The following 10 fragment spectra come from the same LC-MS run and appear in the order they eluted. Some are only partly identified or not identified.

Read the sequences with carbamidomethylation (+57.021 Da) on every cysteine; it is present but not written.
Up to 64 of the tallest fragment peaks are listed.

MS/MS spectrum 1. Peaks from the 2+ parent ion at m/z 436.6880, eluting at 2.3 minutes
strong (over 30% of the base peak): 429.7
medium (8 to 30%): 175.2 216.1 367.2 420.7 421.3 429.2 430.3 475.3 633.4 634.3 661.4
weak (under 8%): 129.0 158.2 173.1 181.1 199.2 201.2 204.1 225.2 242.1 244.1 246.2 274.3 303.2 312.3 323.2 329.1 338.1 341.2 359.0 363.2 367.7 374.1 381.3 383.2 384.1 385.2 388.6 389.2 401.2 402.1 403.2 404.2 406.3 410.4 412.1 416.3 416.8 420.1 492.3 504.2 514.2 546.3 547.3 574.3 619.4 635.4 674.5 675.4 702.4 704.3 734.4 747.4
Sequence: unassigned

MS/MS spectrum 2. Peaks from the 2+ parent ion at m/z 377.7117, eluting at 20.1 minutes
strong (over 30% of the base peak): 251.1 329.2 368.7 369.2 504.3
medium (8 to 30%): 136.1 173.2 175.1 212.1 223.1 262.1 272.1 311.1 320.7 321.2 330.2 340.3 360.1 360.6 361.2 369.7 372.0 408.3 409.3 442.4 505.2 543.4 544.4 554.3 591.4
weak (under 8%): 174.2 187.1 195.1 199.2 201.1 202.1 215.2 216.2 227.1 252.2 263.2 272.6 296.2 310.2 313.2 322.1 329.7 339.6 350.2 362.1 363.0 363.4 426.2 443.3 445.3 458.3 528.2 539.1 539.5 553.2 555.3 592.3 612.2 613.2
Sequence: NPTIGPR
ID confidence: probable
Could also be: none close
Mass error: -5.9 ppm | Bond coverage: 6 of 6 | Species: Prymnesium parvum | Residues the ladder does not order: none
Labelled peaks: 175.1 y(1), 195.1 b(2)-NH3, 212.1 b(2), 272.1 y(2), 296.2 b(3)-NH3, 313.2 b(3), 320.7 y(6)++, 329.2 y(3), 369.2 parent-H2O++, 408.3 b(4)-H2O, 426.2 b(4), 442.4 y(4), 443.3 y(4) isotope, 543.4 y(5)

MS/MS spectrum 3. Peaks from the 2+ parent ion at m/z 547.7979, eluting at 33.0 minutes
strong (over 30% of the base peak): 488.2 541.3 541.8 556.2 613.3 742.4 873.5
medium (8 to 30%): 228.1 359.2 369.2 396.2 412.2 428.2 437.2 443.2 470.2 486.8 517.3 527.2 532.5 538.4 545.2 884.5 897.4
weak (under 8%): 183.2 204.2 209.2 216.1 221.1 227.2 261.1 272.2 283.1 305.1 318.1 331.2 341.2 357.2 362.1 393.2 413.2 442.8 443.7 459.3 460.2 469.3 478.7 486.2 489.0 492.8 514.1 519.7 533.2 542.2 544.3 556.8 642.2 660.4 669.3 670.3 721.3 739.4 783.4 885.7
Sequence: no peptide assigned

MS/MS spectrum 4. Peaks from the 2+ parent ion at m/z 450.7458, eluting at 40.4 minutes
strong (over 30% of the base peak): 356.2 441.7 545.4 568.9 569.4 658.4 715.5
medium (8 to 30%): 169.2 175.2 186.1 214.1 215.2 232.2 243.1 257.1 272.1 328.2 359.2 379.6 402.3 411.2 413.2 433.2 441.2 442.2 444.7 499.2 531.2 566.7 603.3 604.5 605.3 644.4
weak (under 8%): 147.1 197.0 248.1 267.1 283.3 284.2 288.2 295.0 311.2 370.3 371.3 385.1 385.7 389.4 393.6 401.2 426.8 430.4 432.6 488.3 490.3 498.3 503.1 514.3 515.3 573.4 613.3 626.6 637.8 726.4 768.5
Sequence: GGGAIGEALR
ID confidence: probable
Could also be: none close
Mass error: -6.0 ppm | Bond coverage: 6 of 9 | Species: Prymnesium parvum | Residues the ladder does not order: G1-A4
Labelled peaks: 175.2 y(1), 243.1 b(4), 288.2 y(2), 328.2 a(5), 356.2 b(5), 359.2 y(3), 413.2 b(6), 441.7 parent-H2O++, 488.3 y(4), 514.3 a(7), 545.4 y(5), 613.3 b(8), 658.4 y(6), 726.4 b(9), 768.5 y(8)-H2O

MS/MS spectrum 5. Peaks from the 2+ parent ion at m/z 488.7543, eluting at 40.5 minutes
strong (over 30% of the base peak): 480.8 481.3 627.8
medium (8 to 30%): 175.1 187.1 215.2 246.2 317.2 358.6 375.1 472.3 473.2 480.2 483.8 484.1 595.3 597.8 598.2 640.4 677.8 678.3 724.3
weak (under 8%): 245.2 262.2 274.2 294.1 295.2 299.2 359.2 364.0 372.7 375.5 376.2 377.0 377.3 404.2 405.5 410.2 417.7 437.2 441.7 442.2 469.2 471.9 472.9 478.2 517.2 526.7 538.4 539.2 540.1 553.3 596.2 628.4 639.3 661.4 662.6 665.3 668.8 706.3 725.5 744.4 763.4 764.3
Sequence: not identified

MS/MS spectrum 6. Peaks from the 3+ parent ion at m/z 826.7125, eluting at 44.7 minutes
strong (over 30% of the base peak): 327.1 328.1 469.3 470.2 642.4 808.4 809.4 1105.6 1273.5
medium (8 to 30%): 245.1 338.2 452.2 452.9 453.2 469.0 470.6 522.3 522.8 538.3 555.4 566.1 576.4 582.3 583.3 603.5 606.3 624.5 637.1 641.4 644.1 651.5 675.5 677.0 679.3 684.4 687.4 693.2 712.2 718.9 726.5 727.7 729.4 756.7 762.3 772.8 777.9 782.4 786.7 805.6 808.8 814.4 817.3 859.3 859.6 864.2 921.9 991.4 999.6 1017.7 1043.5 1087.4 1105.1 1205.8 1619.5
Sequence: no peptide assigned

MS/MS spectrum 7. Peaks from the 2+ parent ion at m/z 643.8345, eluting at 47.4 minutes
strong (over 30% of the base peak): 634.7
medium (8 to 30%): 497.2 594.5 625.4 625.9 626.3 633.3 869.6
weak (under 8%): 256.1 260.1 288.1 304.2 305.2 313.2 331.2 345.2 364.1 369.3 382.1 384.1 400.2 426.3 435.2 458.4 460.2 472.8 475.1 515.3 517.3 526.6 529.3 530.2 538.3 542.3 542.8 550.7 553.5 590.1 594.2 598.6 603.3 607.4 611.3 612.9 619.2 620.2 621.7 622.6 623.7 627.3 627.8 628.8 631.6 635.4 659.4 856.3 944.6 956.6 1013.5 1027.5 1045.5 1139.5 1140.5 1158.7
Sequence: VSGSSPLNEQIR
ID confidence: probable
Could also be: none close
Mass error: -6.4 ppm | Bond coverage: 6 of 11 | Residues the ladder does not order: S2-S4, N8-Q10, I11-R12
Labelled peaks: 288.1 y(2), 313.2 b(4)-H2O, 331.2 b(4), 400.2 b(5)-H2O, 497.2 b(6)-H2O, 515.3 b(6), 594.5 y(11)++, 634.7 parent-H2O++, 659.4 y(5), 869.6 y(7), 956.6 y(8)

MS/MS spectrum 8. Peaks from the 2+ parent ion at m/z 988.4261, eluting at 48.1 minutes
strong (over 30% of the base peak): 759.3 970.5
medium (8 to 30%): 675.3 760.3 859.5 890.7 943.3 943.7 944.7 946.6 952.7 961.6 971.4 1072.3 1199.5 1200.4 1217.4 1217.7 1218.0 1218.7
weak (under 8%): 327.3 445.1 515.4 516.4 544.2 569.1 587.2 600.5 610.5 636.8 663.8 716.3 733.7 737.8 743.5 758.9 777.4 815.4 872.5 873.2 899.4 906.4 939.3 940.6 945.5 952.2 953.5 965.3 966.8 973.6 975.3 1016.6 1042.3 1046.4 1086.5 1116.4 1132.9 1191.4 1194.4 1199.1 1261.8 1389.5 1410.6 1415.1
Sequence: TPGESDGCTQALPGGAACAR
ID confidence: uncertain
Could also be: none close
Labelled peaks: 569.1 b(6)-H2O, 759.3 y(8), 760.3 y(8) isotope, 872.5 y(9), 943.3 y(10), 1199.5 b(12)-H2O, 1217.4 b(12), 1389.5 y(14), 1410.6 b(15)-H2O

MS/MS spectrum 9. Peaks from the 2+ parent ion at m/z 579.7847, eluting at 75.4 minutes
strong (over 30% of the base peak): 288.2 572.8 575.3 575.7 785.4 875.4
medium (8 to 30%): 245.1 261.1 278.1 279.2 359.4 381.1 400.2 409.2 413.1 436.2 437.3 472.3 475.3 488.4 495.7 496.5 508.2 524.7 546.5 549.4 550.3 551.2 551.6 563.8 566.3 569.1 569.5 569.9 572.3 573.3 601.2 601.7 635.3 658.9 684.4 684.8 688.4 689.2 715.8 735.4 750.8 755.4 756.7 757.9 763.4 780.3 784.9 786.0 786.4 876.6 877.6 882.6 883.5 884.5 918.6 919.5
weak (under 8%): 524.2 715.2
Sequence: no reliable match

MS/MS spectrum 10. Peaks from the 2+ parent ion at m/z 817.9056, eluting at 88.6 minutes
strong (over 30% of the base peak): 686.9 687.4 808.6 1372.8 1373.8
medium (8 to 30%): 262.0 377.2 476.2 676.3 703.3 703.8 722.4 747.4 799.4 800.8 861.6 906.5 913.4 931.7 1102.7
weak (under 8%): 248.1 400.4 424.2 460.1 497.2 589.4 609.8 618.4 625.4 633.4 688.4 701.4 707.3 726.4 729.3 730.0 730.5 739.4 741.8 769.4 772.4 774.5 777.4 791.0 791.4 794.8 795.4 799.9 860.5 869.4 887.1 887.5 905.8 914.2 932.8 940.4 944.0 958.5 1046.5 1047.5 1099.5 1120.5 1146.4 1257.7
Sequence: not identified

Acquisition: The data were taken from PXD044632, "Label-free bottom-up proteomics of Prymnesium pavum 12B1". Organism: Prymnesium parvum. Protease: trypsin. Mass spectrometer Orbitrap Fusion, fragmentation CID. Expect fragment mass errors of up to 0.5 m/z.